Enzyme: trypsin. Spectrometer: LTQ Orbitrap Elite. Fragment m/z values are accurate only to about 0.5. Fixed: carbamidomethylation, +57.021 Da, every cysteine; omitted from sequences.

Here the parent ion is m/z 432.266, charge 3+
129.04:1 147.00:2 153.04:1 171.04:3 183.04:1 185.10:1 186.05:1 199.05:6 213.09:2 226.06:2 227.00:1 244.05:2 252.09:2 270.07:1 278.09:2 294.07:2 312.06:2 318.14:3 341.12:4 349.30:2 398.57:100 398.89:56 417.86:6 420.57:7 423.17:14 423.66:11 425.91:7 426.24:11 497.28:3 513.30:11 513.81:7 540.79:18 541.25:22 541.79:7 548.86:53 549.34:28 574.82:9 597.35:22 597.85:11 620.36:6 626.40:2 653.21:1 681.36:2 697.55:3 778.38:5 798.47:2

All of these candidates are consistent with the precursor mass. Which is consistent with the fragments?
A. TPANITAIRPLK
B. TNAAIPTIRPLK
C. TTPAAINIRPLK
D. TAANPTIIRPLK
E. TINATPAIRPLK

A

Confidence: confident, 99%
Peaks accounted for: y4 513.30; y5 626.40; y6 697.55; y7 798.47; y10++ 548.86; y11++ 597.35; y11+++ 398.57; b2 199.05; b5 497.28; b11++ 574.82; b3-H2O 252.09; a2 171.04; precursor-H2O+++ 426.24